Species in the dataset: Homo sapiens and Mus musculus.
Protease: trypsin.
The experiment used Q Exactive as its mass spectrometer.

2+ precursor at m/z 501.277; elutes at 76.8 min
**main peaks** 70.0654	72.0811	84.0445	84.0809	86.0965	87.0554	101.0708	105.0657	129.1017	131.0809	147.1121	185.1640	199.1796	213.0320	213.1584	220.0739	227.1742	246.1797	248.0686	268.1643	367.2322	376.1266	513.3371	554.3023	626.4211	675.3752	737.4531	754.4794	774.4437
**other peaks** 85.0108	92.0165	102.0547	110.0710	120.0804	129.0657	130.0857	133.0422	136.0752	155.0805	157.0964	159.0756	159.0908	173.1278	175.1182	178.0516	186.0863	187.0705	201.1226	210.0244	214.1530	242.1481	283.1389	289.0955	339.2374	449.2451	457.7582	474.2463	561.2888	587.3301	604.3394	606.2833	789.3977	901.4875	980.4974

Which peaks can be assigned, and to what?
147.11 is y1, 246.18 is y2, 513.34 is y5, 626.42 is y6, 754.48 is y7, 457.76 is y8++, 248.07 is b2, 376.13 is b3, 129.10 is y1-H2O, 130.09 is y1-NH3, 737.45 is y7-NH3, 449.25 is y8-NH3++, 220.07 is a2, 155.08 is internal-PG, 185.16 is internal-LV-CO, 213.16 is internal-LV, 214.15 is internal-QI-CO, 242.15 is internal-QI, 268.16 is internal-IPG, 289.10 is internal-C[Carbamidomethyl]Q, 367.23 is internal-PGLV, 70.07 is immonium P, 72.08 is immonium V, 84.04 is immonium Q-NH3, 84.08 is immonium K-NH3, 86.10 is immonium L/I, 101.07 is immonium Q, 133.04 is immonium C(cam)

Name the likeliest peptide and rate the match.
SC[Carbamidomethyl]QIPGLVK
Confidence: very strong

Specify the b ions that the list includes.
b2 and b3.